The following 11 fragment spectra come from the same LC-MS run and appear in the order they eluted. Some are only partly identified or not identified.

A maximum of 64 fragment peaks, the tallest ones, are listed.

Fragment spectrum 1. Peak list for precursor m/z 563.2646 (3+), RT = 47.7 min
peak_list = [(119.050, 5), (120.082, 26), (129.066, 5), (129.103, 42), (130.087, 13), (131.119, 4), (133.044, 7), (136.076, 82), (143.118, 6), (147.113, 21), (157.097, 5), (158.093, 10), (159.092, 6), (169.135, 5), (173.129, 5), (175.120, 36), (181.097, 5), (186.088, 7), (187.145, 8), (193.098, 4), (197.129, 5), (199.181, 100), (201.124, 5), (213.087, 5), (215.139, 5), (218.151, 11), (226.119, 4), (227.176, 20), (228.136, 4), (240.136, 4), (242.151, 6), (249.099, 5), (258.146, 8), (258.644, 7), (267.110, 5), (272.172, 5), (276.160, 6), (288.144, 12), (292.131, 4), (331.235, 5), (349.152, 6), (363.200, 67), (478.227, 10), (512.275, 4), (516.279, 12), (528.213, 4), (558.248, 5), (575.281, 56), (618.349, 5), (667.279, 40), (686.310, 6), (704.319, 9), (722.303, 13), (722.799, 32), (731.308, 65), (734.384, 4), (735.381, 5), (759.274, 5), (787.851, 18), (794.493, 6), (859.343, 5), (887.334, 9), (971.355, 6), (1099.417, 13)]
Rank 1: IIQGYQC[Carbamidomethyl]VEPDSTR + a sodium ion in place of a proton (+21.982 Da) (site open)
Reliability: good
Ion assignments:
m/z 175.120: y(1)
m/z 363.200: y(3)
m/z 478.227: y(4)
m/z 575.281: y(5)
m/z 288.144: y(5) 2+
m/z 667.279: y(11) 2+
m/z 731.308: y(12) 2+
m/z 787.851: y(13) 2+
m/z 227.176: b(2)
m/z 158.093: y(1)-NH3
m/z 558.248: y(5)-NH3
m/z 722.303: y(12)-H2O 2+
m/z 722.799: y(12)-NH3 2+
m/z 199.181: a(2)
m/z 186.088: internal QG
m/z 213.087: internal PD
m/z 242.151: internal IQ
m/z 292.131: internal YQ
m/z 349.152: internal QGY
m/z 133.044: immonium C(cam)
m/z 136.076: immonium Y

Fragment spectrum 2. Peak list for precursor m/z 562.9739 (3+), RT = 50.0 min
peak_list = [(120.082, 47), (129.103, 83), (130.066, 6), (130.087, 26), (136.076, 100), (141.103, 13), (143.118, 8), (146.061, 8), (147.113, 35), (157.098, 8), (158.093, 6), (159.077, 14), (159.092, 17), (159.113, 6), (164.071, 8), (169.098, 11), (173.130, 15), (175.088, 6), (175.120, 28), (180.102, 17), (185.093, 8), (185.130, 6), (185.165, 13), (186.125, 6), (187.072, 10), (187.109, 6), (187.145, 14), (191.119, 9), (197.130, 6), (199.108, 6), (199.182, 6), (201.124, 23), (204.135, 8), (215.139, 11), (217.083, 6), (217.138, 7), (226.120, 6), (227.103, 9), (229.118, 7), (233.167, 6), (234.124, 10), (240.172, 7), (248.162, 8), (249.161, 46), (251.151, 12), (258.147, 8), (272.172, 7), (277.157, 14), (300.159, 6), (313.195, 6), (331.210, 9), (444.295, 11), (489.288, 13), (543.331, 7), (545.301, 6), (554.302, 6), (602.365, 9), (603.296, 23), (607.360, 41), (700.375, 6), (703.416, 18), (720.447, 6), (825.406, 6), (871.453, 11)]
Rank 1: DAIITNKDIVPEETK selected as M+1
Reliability: fair
Ion assignments:
m/z 147.113: y(1)
m/z 248.162: y(2)
m/z 603.296: y(5)
m/z 187.072: b(2)
m/z 300.159: b(3)
m/z 871.453: b(8)
m/z 129.103: y(1)-H2O
m/z 130.087: y(1)-NH3
m/z 180.102: y(3)-H2O 2+
m/z 159.077: a(2)

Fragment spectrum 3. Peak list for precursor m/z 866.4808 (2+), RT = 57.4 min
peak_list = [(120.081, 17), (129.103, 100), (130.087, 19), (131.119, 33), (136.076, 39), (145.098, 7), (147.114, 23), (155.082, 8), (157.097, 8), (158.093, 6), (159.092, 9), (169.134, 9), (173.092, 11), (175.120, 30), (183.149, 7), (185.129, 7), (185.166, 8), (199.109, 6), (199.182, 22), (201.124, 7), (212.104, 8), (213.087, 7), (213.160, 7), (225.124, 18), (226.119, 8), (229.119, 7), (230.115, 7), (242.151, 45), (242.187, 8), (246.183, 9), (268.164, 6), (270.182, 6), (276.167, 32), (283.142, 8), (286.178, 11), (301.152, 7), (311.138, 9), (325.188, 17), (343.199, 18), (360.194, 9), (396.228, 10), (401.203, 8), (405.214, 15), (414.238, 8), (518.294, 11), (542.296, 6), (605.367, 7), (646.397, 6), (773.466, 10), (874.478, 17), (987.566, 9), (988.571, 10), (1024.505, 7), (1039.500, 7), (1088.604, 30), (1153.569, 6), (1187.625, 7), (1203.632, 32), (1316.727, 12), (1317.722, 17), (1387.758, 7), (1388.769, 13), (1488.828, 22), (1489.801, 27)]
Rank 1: LQTALDTLNNKIETR selected as M+2
Reliability: firm
Share of listed intensity explained: 46%
Ion assignments:
m/z 175.120: y(1)
m/z 276.167: y(2)
m/z 405.214: y(3)
m/z 518.294: y(4)
m/z 646.397: y(5)
m/z 874.478: y(7)
m/z 987.566: y(8)
m/z 1088.604: y(9)
m/z 1203.632: y(10)
m/z 1316.727: y(11)
m/z 1387.758: y(12)
m/z 1488.828: y(13)
m/z 242.151: b(2)
m/z 343.199: b(3)
m/z 414.238: b(4)
m/z 158.093: y(1)-NH3
m/z 225.124: b(2)-NH3
m/z 325.188: b(3)-H2O
m/z 396.228: b(4)-H2O
m/z 268.164: internal TAL-H2O
m/z 283.142: internal QTA-H2O
m/z 286.178: internal TAL
m/z 301.152: internal QTA
m/z 401.203: internal TALD
m/z 988.571: y(8) iso1
m/z 1317.722: y(11) iso1
m/z 1388.769: y(12) iso1

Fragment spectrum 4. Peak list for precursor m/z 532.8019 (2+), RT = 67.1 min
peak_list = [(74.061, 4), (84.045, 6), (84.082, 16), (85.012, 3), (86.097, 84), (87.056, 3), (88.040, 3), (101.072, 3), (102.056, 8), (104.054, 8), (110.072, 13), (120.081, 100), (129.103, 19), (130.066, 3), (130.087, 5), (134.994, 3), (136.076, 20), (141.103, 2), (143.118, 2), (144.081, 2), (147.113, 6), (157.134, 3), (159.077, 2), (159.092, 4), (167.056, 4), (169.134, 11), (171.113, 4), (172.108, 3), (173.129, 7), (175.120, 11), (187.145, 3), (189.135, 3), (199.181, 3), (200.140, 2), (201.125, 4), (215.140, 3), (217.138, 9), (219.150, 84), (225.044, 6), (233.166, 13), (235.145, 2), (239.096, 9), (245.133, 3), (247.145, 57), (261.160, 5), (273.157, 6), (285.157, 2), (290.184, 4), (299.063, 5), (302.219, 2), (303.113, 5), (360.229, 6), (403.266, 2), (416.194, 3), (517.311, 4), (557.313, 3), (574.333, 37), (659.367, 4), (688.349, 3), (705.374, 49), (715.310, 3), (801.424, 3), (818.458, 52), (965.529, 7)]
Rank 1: VFLMGNLTR[Methyl]
Reliability: good
Error: +4.1 ppm; Share of listed intensity explained: 73%
Ion assignments:
m/z 189.135: y(1)
m/z 290.184: y(2)
m/z 403.266: y(3)
m/z 517.311: y(4)
m/z 574.333: y(5)
m/z 705.374: y(6)
m/z 818.458: y(7)
m/z 965.529: y(8)
m/z 247.145: b(2)
m/z 360.229: b(3)
m/z 172.108: y(1)-NH3
m/z 273.157: y(2)-NH3
m/z 688.349: y(6)-NH3
m/z 801.424: y(7)-NH3
m/z 219.150: a(2)
m/z 187.145: internal LT-CO
m/z 215.140: internal LT
m/z 217.138: internal LM-CO
m/z 233.166: internal FL-CO
m/z 245.133: internal LM
m/z 261.160: internal FL
m/z 285.157: internal GNL
m/z 303.113: internal MGN
m/z 74.061: immonium T
m/z 86.097: immonium L/I
m/z 87.056: immonium N
m/z 104.054: immonium M
m/z 120.081: immonium F

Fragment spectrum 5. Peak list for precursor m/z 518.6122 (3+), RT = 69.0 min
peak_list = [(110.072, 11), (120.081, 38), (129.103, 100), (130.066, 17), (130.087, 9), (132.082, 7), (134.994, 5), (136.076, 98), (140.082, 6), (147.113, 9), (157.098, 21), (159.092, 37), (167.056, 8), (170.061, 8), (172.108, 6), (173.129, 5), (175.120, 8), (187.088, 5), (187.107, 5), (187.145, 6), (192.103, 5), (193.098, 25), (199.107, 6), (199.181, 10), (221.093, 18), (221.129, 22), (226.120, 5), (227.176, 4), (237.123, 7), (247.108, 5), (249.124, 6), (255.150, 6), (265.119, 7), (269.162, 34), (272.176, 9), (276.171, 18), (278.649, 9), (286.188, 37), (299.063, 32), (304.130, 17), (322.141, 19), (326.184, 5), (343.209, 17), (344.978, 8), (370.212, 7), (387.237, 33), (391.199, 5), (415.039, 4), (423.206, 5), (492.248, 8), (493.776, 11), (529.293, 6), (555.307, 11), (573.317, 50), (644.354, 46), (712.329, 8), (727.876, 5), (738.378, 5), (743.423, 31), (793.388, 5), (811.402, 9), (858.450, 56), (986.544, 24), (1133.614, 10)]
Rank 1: VGYTFKDVAWTPR[Methyl]
Reliability: good
Error: +7.0 ppm; Share of listed intensity explained: 78%
Ion assignments:
m/z 286.188: y(2)
m/z 387.237: y(3)
m/z 573.317: y(4)
m/z 644.354: y(5)
m/z 743.423: y(6)
m/z 858.450: y(7)
m/z 986.544: y(8)
m/z 493.776: y(8) 2+
m/z 1133.614: y(9)
m/z 727.876: y(12) 2+
m/z 157.098: b(2)
m/z 811.402: b(7)
m/z 172.108: y(1)-NH3
m/z 269.162: y(2)-NH3
m/z 370.212: y(3)-NH3
m/z 555.307: y(4)-H2O
m/z 278.649: y(4)-NH3 2+
m/z 793.388: b(7)-H2O
m/z 129.103: a(2)
m/z 193.098: internal GY-CO
m/z 199.107: internal TP
m/z 221.093: internal GY
m/z 221.129: internal TF-CO
m/z 237.123: internal YT-CO
m/z 247.108: internal YT-H2O
m/z 249.124: internal TF
m/z 265.119: internal YT
m/z 276.171: internal FK
m/z 304.130: internal GYT-H2O
m/z 322.141: internal GYT
m/z 391.199: internal FKD
m/z 492.248: internal TFKD
m/z 120.081: immonium F
m/z 136.076: immonium Y
m/z 159.092: immonium W

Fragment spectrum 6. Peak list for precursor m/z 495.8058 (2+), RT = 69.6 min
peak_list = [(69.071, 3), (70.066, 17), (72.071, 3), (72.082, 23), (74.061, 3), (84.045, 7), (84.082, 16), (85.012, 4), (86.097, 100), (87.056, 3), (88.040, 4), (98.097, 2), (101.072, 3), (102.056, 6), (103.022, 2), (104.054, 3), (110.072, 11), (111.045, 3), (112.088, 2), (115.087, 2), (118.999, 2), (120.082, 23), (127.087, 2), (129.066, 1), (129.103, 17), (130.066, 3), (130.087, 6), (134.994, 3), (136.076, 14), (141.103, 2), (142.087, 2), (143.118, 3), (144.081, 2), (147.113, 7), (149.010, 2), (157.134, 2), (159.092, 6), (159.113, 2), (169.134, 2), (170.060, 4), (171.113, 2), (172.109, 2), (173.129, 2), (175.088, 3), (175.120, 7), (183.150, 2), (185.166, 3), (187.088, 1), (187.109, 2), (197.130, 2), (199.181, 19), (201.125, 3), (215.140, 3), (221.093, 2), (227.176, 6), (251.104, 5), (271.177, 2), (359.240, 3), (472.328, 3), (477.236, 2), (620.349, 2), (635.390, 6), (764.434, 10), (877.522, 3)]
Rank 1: IIEYLALR
Reliability: good
Error: +6.1 ppm; Share of listed intensity explained: 46%; Termini: one end was not made by the enzyme
Ion assignments:
m/z 175.120: y(1)
m/z 359.240: y(3)
m/z 472.328: y(4)
m/z 635.390: y(5)
m/z 764.434: y(6)
m/z 877.522: y(7)
m/z 227.176: b(2)
m/z 271.177: y(2)-NH3
m/z 199.181: a(2)
m/z 477.236: internal EYLA
m/z 84.045: immonium E-H2O
m/z 86.097: immonium L/I
m/z 102.056: immonium E
m/z 112.088: immonium R-NH3
m/z 136.076: immonium Y

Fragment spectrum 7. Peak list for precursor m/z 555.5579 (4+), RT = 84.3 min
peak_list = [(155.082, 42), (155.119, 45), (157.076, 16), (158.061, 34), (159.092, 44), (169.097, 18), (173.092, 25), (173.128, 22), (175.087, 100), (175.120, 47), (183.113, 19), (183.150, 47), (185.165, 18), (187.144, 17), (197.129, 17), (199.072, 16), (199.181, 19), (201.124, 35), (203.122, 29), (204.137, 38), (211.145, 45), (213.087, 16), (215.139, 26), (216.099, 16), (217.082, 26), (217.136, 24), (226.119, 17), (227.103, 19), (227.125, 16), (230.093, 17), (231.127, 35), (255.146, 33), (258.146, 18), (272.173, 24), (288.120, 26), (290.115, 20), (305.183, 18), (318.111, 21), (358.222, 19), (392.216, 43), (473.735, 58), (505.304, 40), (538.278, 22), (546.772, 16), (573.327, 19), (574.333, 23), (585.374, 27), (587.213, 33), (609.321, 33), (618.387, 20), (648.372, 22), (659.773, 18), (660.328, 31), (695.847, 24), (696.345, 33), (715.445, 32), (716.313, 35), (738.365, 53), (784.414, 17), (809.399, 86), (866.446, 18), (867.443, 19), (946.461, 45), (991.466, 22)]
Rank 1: LSQPDHYLHIDAIPLLSTGK selected as M+1
Reliability: good
Share of listed intensity explained: 20%
Ion assignments:
m/z 204.137: y(2)
m/z 305.183: y(3)
m/z 392.216: y(4)
m/z 505.304: y(5)
m/z 618.387: y(6)
m/z 715.445: y(7)
m/z 358.222: y(7) 2+
m/z 201.124: b(2)
m/z 660.328: b(11) 2+
m/z 695.847: b(12) 2+
m/z 183.113: b(2)-H2O
m/z 173.128: a(2)
m/z 696.345: b(12) 2+ iso1

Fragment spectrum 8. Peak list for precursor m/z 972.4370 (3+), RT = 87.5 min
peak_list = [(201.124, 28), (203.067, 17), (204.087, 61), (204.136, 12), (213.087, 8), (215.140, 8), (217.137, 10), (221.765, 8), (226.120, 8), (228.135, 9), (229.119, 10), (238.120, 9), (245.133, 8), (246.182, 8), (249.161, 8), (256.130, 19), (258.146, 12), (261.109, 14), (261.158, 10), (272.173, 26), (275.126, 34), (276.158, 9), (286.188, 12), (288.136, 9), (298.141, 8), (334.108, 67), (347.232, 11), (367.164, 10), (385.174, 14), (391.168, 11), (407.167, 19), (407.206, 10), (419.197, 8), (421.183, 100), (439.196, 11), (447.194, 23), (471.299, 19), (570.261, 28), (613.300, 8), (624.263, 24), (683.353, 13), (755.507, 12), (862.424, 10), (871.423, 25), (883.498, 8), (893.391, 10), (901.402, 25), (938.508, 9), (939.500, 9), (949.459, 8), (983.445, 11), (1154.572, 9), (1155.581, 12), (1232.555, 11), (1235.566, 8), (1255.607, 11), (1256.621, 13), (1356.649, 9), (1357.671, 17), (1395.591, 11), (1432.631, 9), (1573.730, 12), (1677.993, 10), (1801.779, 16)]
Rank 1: SDMLITSMAYPTGNKDC[Carbamidomethyl]C[Carbamidomethyl]SVIYMEK selected as M+1
Reliability: good
Share of listed intensity explained: 24%
Ion assignments:
m/z 276.158: y(2)
m/z 570.261: y(4)
m/z 1432.631: y(11)
m/z 901.402: y(15) 2+
m/z 203.067: b(2)
m/z 334.108: b(3)
m/z 447.194: b(4)
m/z 258.146: y(2)-H2O
m/z 419.197: a(4)
m/z 238.120: internal PTG-H2O
m/z 256.130: internal PTG
m/z 391.168: internal TSMA
m/z 613.300: internal PTGNKD

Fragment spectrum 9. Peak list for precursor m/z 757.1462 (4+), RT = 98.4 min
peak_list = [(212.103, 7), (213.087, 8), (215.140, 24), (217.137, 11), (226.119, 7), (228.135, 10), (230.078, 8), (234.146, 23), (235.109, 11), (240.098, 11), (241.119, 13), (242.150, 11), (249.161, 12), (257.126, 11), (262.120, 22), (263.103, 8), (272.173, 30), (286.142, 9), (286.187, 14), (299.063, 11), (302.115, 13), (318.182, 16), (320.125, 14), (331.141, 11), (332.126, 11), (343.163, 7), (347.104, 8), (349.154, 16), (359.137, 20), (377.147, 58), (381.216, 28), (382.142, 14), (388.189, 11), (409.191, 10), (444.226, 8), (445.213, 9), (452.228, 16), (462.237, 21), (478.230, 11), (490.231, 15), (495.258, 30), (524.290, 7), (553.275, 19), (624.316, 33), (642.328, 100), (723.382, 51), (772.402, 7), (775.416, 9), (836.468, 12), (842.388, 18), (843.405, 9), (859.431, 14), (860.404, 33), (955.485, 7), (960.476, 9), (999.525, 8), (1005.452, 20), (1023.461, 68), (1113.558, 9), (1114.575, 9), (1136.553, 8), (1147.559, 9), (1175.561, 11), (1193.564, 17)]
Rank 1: TLQQIFTEHNLTEKDINYIVATGYGR selected as M+1
Reliability: good
Share of listed intensity explained: 16%
Ion assignments:
m/z 452.228: y(4)
m/z 553.275: y(5)
m/z 624.316: y(6)
m/z 723.382: y(7)
m/z 836.468: y(8)
m/z 999.525: y(9)
m/z 215.140: b(2)
m/z 955.485: y(17)-NH3 2+

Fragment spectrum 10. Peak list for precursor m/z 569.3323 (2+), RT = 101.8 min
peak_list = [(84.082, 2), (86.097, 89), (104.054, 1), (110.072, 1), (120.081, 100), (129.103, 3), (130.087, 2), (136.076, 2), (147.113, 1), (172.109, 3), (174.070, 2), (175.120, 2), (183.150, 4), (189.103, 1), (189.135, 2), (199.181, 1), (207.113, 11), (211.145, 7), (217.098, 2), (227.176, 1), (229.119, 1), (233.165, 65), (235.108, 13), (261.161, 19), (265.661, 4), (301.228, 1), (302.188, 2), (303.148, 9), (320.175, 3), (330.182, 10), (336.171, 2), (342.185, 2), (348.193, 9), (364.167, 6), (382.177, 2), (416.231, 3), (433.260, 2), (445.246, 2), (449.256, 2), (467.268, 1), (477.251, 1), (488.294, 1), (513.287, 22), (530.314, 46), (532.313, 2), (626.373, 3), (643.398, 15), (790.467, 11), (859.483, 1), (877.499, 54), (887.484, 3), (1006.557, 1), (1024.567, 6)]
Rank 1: LFSFLPLMR[Methyl]
Reliability: good
Error: +7.4 ppm; Share of listed intensity explained: 94%
Ion assignments:
m/z 189.135: y(1)
m/z 320.175: y(2)
m/z 433.260: y(3)
m/z 530.314: y(4)
m/z 265.661: y(4) 2+
m/z 643.398: y(5)
m/z 790.467: y(6)
m/z 877.499: y(7)
m/z 1024.567: y(8)
m/z 261.161: b(2)
m/z 348.193: b(3)
m/z 172.109: y(1)-NH3
m/z 303.148: y(2)-NH3
m/z 416.231: y(3)-NH3
m/z 513.287: y(4)-NH3
m/z 626.373: y(5)-NH3
m/z 859.483: y(7)-H2O
m/z 1006.557: y(8)-H2O
m/z 330.182: b(3)-H2O
m/z 477.251: b(4)-H2O
m/z 233.165: a(2)
m/z 183.150: internal LP-CO
m/z 207.113: internal FS-CO
m/z 211.145: internal LP
m/z 217.098: internal FS-H2O
m/z 235.108: internal FS
m/z 342.185: internal PLM
m/z 364.167: internal FSF-H2O
m/z 382.177: internal FSF
m/z 445.246: internal SFLP
m/z 86.097: immonium L/I
m/z 104.054: immonium M
m/z 120.081: immonium F

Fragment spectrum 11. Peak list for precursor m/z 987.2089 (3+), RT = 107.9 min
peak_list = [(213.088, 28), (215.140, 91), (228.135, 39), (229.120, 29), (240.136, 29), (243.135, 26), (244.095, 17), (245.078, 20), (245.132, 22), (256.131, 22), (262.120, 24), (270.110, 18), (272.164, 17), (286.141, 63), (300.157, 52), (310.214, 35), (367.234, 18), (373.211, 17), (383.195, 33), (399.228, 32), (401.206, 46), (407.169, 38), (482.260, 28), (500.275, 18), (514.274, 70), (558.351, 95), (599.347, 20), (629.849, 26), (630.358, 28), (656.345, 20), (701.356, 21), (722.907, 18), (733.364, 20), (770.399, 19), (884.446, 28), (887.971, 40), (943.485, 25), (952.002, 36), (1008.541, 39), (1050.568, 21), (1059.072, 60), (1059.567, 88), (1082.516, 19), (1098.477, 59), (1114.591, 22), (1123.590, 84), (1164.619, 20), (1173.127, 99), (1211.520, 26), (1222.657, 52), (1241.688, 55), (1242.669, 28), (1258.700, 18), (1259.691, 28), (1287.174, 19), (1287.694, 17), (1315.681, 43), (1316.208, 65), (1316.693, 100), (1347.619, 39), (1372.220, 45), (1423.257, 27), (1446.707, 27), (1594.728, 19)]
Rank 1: ITLGEVVETLQAQMSVPFIEVDLNRR selected as M+2
Reliability: firm
Share of listed intensity explained: 61%
Ion assignments:
m/z 558.351: y(4)
m/z 1258.700: y(10)
m/z 629.849: y(10) 2+
m/z 722.907: y(12) 2+
m/z 887.971: y(15) 2+
m/z 952.002: y(16) 2+
m/z 1008.541: y(17) 2+
m/z 1059.072: y(18) 2+
m/z 1123.590: y(19) 2+
m/z 1173.127: y(20) 2+
m/z 1222.657: y(21) 2+
m/z 1287.174: y(22) 2+
m/z 1315.681: y(23) 2+
m/z 1372.220: y(24) 2+
m/z 215.140: b(2)
m/z 656.345: y(5)-NH3
m/z 884.446: y(7)-NH3
m/z 1241.688: y(10)-NH3
m/z 943.485: y(16)-NH3 2+
m/z 1050.568: y(18)-NH3 2+
m/z 1114.591: y(19)-H2O 2+
m/z 1164.619: y(20)-NH3 2+
m/z 310.214: b(3)-H2O
m/z 367.234: b(4)-H2O
m/z 228.135: internal LN
m/z 229.120: internal EV
m/z 243.135: internal IE
m/z 272.164: internal TLG
m/z 286.141: internal GEV
m/z 300.157: internal LGE
m/z 399.228: internal LGEV
m/z 401.206: internal TLGE
m/z 701.356: internal PFIEVD
m/z 1059.567: y(18) 2+ iso1

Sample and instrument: Organisms in this study: Candidatus Kuenenia stuttgartensis and Candidatus Brocadia sapporoensis. The study characterises the surface-layer protein glycosylation of anammox bacteria, mainly Ca. Kuenenia stuttgartiensis, using a new untargeted glycoproteomics approach that bins glycan masses from high-resolution shotgun proteomics data. Enrichment culture biomass and a gel-isolated putative surface-layer protein of Ca. Brocadia sapporoensis were analysed. Recorded for this sample: material: enrichment culture biomass. Protein cleavage by trypsin. Fragmentation by HCD; spectra measured on Q Exactive.